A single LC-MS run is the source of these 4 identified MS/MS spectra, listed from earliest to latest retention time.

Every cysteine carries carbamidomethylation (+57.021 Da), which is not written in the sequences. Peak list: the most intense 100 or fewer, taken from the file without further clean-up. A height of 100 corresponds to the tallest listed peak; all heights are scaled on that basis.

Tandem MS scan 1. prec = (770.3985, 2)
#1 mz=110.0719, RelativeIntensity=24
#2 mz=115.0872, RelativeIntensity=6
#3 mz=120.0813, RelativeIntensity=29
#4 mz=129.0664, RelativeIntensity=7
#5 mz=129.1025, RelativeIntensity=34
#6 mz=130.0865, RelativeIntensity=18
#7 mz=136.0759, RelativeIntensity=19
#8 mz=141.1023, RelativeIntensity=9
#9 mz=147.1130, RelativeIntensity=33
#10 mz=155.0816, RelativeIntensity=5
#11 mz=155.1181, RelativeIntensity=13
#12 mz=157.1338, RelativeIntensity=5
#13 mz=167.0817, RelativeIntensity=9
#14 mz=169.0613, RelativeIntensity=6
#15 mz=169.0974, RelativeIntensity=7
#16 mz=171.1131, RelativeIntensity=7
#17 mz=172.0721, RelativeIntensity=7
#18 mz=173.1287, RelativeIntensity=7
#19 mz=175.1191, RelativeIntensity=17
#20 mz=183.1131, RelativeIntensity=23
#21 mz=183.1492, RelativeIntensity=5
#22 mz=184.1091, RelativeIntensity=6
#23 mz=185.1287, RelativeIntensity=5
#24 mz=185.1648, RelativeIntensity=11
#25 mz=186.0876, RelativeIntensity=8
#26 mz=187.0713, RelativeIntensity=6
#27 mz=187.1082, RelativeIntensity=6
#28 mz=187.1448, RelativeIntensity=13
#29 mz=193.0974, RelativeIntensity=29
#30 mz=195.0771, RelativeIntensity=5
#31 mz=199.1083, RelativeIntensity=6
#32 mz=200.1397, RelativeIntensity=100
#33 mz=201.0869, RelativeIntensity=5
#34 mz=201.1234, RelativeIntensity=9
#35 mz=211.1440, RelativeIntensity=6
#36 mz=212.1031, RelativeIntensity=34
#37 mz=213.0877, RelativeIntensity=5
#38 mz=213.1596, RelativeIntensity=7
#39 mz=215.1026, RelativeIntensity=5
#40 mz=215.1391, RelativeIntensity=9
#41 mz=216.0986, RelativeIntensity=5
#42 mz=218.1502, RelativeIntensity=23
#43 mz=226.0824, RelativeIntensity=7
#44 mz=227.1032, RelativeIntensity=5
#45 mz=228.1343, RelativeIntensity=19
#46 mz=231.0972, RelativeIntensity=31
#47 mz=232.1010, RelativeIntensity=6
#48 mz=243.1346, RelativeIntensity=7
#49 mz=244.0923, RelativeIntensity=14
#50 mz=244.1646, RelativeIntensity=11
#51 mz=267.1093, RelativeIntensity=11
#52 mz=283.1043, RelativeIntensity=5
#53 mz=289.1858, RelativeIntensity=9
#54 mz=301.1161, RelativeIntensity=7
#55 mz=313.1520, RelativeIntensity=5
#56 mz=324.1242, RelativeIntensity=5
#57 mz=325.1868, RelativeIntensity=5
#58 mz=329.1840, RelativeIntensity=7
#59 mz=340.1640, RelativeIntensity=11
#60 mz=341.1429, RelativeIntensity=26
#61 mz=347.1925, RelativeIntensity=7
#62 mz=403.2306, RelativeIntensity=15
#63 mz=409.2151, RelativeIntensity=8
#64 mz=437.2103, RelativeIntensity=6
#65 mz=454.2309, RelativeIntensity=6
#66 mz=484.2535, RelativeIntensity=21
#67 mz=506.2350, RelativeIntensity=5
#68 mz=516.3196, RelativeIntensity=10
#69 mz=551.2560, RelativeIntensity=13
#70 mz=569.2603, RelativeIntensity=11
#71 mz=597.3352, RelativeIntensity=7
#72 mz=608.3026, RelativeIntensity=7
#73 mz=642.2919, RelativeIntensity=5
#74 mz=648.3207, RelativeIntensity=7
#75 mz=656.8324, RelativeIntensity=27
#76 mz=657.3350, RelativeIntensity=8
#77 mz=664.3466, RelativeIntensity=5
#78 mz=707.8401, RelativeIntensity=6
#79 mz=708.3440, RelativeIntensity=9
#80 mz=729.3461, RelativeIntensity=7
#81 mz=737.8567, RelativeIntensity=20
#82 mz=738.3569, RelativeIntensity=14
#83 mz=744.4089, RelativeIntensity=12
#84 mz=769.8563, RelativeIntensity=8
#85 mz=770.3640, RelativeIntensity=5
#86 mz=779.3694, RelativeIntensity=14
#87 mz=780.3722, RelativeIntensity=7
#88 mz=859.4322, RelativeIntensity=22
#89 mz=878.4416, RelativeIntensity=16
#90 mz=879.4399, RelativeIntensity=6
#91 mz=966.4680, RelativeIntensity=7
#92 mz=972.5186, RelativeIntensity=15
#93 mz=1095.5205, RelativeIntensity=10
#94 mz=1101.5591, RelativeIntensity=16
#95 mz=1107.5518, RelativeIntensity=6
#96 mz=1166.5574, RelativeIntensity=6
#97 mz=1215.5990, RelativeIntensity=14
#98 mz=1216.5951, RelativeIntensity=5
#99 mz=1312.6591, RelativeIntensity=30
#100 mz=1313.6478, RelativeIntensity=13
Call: NLPNELDFLHEAK
Match probability: 99%
Other contenders: none
Ion assignments:
  147.1130 y1
  218.1502 y2
  347.1925 y3
  484.2535 y4
  597.3352 y5
  744.4089 y6
  859.4322 y7
  972.5186 y8
  1101.5591 y9
  1215.5990 y10
  608.3026 y10^2
  1312.6591 y11
  656.8324 y11^2
  228.1343 b2
  325.1868 b3
  129.1025 y1-18
  130.0865 y1-17
  201.1234 y2-17
  329.1840 y3-18
  648.3207 y11-17^2
  200.1397 a2
  183.1492 int(LP-28)
  184.1091 int(PN-28)
  201.0869 int(EA)
  211.1440 int(LP)
  212.1031 int(PN)
  215.1391 int(EL-28)
  216.0986 int(NE-28)
  226.0824 int(NE-18)
  243.1346 int(EL)
  244.0923 int(NE)
  267.1093 int(HE)
  454.2309 int(LPNE)
  569.2603 int(PNELD)
  110.0719 imm(H)
  120.0813 imm(F)
  657.3350 y11^2 13C
  1216.5951 y10 13C

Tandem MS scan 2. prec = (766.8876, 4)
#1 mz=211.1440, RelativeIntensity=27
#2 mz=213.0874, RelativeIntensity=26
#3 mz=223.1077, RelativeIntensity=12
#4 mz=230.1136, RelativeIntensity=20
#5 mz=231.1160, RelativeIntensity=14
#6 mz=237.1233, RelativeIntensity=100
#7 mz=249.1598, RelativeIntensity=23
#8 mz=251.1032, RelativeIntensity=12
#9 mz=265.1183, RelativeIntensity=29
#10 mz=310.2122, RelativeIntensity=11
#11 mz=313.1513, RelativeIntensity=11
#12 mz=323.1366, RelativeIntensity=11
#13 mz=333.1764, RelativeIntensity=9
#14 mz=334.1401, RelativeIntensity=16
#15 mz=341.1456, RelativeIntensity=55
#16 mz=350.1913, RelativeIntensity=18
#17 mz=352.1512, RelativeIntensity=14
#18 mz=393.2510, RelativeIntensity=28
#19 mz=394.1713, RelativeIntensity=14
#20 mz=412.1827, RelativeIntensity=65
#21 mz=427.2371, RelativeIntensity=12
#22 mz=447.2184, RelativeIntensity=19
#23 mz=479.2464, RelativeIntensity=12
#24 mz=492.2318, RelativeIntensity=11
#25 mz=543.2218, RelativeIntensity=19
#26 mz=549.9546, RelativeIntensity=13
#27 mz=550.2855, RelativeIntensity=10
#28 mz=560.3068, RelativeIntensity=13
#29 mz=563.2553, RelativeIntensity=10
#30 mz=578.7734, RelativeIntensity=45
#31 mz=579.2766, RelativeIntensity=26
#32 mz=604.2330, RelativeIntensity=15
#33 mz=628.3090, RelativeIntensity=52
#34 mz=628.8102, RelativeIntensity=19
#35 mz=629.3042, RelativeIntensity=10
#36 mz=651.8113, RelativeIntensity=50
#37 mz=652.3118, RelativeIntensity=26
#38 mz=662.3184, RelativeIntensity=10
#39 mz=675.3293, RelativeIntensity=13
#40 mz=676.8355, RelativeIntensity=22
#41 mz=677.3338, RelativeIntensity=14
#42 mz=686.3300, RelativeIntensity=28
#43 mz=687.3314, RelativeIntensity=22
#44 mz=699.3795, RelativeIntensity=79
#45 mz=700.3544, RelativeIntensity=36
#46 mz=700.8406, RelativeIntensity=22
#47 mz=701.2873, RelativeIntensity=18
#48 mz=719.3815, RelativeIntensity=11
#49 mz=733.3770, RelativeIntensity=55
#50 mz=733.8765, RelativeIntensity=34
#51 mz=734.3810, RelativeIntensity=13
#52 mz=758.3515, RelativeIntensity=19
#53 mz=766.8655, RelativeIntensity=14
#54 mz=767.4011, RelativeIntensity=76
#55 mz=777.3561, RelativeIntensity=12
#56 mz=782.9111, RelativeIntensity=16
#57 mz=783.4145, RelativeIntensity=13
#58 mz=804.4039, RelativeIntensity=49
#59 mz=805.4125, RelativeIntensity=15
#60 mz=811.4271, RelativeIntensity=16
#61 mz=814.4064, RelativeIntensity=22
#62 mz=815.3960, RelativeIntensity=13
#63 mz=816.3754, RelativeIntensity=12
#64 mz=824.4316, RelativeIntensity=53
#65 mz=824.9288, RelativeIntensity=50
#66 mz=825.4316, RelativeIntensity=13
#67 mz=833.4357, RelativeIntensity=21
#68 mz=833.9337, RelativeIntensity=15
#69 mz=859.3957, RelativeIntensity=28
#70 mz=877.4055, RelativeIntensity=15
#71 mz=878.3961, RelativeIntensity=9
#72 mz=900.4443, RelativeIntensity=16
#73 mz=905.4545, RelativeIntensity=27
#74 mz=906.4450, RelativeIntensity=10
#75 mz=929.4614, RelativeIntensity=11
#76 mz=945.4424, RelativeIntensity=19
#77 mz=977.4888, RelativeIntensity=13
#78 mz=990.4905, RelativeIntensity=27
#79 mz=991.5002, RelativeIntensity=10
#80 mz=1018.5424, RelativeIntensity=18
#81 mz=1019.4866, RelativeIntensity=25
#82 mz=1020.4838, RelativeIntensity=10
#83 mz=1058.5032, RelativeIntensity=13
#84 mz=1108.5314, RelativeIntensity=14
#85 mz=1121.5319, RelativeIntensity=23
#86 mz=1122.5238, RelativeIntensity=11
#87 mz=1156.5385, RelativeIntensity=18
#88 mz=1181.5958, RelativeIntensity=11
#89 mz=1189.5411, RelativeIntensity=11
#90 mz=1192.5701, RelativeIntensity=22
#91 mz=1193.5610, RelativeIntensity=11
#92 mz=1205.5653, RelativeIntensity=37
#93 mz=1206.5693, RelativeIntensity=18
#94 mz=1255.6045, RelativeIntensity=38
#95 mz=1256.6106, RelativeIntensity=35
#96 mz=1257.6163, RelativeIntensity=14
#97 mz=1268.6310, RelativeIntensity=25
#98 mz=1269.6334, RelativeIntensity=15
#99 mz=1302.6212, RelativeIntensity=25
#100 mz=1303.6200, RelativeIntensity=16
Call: PEHQAVDIEHVPIVTPPPYMDPANAQAK
Match probability: 99%
Other contenders: none
Ion assignments:
  699.3795 y7
  350.1913 y7^2
  814.4064 y8
  945.4424 y9
  1108.5314 y10
  1205.5653 y11
  1302.6212 y12
  651.8113 y12^2
  905.4545 y17^2
  563.2553 b5
  662.3184 b6
  777.3561 b7
  1019.4866 b9
  1156.5385 b10
  578.7734 b10^2
  1255.6045 b11
  628.3090 b11^2
  676.8355 b12^2
  733.3770 b13^2
  782.9111 b14^2
  833.4357 b15^2
  824.4316 b15-18^2
  310.2122 int(VPI)
  579.2766 b10^2 13C
  628.8102 b11^2 13C
  652.3118 y12^2 13C
  677.3338 b12^2 13C
  733.8765 b13^2 13C
  734.3810 b13^2 13C2
  783.4145 b14^2 13C
  824.9288 b15-18^2 13C
  825.4316 b15-18^2 13C2
  833.9337 b15^2 13C
  1020.4838 b9 13C
  1206.5693 y11 13C
  1256.6106 b11 13C
  1257.6163 b11 13C2
  1303.6200 y12 13C

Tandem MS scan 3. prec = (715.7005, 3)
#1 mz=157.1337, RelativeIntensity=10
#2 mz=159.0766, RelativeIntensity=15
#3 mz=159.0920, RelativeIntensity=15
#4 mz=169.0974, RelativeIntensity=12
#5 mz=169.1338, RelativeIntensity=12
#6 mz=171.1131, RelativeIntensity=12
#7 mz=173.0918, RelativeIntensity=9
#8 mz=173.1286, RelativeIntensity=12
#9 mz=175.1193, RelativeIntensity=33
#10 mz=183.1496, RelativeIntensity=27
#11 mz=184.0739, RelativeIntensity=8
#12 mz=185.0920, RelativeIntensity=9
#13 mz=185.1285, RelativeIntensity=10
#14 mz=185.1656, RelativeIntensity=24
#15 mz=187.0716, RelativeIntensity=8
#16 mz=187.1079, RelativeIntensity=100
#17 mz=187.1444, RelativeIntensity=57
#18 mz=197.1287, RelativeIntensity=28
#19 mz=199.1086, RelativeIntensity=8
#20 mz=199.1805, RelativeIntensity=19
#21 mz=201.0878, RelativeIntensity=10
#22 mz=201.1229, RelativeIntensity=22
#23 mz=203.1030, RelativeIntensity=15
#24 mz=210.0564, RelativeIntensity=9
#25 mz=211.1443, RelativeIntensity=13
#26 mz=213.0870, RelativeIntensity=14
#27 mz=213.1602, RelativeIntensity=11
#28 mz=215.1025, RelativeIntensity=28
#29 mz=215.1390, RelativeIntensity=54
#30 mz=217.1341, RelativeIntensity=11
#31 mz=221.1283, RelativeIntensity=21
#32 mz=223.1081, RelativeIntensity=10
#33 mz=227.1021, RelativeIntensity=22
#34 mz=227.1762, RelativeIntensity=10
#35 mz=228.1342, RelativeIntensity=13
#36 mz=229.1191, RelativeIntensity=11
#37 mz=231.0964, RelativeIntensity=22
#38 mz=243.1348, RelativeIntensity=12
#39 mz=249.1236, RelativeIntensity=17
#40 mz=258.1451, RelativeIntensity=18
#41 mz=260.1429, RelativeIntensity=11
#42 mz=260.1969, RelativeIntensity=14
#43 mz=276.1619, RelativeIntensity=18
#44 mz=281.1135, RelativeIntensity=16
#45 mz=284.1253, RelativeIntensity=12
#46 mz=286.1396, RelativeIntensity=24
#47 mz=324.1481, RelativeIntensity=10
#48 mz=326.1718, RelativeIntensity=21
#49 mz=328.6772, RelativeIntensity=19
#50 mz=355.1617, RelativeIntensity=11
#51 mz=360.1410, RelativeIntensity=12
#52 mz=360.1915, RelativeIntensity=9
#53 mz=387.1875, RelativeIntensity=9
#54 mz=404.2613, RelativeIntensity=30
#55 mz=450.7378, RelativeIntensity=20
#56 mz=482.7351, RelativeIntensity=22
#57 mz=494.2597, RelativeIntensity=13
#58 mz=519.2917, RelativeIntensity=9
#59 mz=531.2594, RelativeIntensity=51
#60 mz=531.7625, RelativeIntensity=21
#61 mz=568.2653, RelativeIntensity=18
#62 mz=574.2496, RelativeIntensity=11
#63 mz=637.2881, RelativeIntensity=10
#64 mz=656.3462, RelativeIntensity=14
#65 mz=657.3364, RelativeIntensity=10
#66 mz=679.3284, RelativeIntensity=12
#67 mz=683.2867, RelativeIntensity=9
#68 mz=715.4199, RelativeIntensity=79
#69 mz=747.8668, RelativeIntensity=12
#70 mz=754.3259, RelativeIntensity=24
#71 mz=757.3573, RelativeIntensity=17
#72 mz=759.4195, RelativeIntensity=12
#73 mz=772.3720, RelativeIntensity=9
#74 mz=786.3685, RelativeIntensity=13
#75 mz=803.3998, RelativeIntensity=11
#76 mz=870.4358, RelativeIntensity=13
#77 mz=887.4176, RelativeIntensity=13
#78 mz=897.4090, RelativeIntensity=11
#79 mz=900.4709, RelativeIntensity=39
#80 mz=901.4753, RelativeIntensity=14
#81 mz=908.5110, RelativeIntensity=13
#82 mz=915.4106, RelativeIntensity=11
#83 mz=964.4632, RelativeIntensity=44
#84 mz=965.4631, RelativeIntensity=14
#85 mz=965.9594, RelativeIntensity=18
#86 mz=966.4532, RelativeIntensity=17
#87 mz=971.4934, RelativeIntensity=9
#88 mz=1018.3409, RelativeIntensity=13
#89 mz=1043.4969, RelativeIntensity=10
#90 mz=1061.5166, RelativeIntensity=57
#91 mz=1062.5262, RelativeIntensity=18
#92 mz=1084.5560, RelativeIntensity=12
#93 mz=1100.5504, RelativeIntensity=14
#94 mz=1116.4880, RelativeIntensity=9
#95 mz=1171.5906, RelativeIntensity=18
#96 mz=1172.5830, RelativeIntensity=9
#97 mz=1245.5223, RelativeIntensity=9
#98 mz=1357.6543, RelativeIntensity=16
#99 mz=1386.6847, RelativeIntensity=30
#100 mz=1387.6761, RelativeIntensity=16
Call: ITIGDMKPEVPPIADYEEK
Match probability: 90%
Other contenders: none
Ion assignments:
  203.1030 y3^2
  568.2653 y4
  683.2867 y5
  754.3259 y6
  964.4632 y8
  482.7351 y8^2
  1061.5166 y9
  531.2594 y9^2
  1386.6847 y12
  965.9594 y17^2
  215.1390 b2
  759.4195 b7
  1084.5560 b10
  258.1451 y2-18
  387.1875 y3-18
  1043.4969 y9-18
  197.1287 b2-18
  187.1444 a2
  286.1396 int(IGD)
  326.1718 int(PEV)
  494.2597 int(PPIAD)
  531.7625 y9^2 13C
  965.4631 y8 13C
  966.4532 y17^2 13C
  1062.5262 y9 13C
  1387.6761 y12 13C

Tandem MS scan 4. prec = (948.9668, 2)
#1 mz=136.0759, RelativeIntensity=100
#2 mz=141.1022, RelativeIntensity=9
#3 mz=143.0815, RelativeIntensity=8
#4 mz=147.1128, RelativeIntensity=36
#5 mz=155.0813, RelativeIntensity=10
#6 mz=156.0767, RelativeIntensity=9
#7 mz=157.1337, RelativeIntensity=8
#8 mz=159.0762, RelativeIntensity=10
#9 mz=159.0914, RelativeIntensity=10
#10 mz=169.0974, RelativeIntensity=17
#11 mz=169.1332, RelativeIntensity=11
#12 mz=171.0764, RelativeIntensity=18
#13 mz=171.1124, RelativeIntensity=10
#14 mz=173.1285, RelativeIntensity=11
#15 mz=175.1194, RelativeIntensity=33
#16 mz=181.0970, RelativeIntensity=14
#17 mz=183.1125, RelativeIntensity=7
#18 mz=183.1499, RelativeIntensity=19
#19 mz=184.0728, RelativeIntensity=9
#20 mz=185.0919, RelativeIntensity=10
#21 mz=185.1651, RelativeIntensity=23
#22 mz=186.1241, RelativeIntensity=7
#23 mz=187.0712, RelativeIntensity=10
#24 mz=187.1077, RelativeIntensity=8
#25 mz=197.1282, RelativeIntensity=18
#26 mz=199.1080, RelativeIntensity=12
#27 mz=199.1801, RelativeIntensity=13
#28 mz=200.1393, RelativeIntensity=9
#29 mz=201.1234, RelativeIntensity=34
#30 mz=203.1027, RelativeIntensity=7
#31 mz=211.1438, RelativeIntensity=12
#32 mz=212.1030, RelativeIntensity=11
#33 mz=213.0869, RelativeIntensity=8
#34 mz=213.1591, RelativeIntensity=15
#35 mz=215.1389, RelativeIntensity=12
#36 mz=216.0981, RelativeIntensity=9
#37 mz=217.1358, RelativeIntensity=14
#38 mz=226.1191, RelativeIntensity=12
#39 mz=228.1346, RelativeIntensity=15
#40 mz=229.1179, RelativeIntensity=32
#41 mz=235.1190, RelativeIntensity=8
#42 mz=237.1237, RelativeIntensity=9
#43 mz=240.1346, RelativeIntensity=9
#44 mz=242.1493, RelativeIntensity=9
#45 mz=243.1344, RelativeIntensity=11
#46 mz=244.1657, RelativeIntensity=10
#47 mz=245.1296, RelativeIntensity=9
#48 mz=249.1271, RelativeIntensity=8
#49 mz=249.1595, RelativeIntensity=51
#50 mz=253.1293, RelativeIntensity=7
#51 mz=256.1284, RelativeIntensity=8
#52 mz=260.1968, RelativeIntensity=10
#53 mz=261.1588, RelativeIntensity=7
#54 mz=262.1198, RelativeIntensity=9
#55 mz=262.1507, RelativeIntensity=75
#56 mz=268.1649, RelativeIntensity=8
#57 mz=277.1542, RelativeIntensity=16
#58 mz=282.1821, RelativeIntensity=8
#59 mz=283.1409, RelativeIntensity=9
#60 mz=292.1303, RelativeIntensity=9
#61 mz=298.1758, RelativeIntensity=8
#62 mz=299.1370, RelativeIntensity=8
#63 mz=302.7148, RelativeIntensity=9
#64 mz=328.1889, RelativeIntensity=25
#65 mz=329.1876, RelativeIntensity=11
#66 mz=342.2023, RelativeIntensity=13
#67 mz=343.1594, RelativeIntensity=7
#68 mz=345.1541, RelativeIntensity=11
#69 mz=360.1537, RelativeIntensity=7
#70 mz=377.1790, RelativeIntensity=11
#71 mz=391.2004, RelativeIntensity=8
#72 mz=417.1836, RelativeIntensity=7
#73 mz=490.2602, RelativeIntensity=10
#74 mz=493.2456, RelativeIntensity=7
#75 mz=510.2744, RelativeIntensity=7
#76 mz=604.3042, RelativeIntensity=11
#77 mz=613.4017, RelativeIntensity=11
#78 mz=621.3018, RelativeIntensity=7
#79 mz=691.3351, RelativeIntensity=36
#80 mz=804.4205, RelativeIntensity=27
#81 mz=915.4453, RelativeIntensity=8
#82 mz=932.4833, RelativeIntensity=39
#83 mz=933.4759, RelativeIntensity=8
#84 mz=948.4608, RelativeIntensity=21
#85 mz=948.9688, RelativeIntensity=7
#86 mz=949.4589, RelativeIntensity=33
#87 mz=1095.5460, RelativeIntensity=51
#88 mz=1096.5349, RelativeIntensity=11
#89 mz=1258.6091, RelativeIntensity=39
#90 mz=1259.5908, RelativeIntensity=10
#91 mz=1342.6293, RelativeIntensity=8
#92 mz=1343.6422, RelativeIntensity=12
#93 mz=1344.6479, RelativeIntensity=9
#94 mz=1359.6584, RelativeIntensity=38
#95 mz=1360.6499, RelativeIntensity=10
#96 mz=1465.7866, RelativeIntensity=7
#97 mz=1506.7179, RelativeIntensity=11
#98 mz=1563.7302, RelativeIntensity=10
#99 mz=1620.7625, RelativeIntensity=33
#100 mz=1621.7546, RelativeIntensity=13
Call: YLGGFTYYQISNLDSR
Match probability: 99%
Other contenders: none
Ion assignments:
  175.1194 y1
  262.1507 y2
  377.1790 y3
  490.2602 y4
  604.3042 y5
  691.3351 y6
  804.4205 y7
  932.4833 y8
  1095.5460 y9
  1258.6091 y10
  1359.6584 y11
  1506.7179 y12
  1563.7302 y13
  1620.7625 y14
  277.1542 b2
  391.2004 b4
  360.1537 y3-17
  915.4453 y8-17
  1342.6293 y11-17
  621.3018 b6-18
  249.1595 a2
  171.1124 int(LG)
  173.1285 int(IS-28)
  183.1125 int(IS-18)
  200.1393 int(NL-28)
  201.1234 int(IS)
  228.1346 int(NL)
  229.1179 int(LD)
  242.1493 int(QI)
  262.1198 int(GGF)
  292.1303 int(YQ)
  343.1594 int(NLD)
  136.0759 imm(Y)
  1343.6422 y11-17 13C
  1344.6479 y11-17 13C2
  1621.7546 y14 13C

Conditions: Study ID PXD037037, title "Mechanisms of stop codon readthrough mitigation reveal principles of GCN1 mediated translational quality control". Species in the dataset: Caenorhabditis elegans and Homo sapiens. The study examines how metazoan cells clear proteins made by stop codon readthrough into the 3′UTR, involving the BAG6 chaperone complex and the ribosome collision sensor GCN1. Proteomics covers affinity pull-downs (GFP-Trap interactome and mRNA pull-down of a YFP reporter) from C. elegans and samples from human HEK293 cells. Worm lysates were used for GFP-Trap or UV-crosslinked biotinylated-probe mRNA pull-down. Bound proteins were digested on-bead with the iST kit (trypsin) and measured label-free on a Q Exactive HF. Proteins were cut into peptides with trypsin. Run on Q Exactive HF, fragmented with HCD.